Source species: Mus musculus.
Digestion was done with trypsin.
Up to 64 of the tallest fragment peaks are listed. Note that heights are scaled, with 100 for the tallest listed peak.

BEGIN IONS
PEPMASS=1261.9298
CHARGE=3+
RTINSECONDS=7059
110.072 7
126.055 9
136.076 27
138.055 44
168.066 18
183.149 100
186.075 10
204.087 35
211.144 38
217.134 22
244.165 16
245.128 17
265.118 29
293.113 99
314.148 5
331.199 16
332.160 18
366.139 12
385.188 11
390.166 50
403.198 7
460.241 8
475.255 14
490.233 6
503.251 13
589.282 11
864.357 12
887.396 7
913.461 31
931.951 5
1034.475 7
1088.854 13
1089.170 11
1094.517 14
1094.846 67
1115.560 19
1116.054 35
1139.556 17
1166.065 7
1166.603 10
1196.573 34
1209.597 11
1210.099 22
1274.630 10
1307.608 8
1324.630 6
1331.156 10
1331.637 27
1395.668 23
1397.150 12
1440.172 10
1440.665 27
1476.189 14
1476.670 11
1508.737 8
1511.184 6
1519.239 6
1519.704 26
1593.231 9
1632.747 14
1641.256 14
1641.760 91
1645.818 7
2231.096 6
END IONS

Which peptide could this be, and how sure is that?
YEPIPFSASMNESTPTGITDHIAQGPEPNLEESPK (99%)

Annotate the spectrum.
244.165,y2
331.199,y3
460.241,y4
589.282,y5
913.461,y8
1139.556,y10
1196.573,y11
1324.630,y12
1395.668,y13
1508.737,y14
1645.818,y15
1115.560,y21++
1166.065,y22++
1209.597,y23++
1331.156,y25++
1440.172,y27++
1641.256,y31++
293.113,b2
390.166,b3
503.251,b4
1307.608,y12-NH3
1632.747,y31-NH3++
1476.189,b28-NH3++
265.118,a2
475.255,a4
314.148,PFS-H2O internal
332.160,PFS internal
403.198,PFSA internal
490.233,PFSAS internal
110.072,Imm-H
136.076,Imm-Y
1116.054,y21++ isotope
1210.099,y23++ isotope
1440.665,y27++ isotope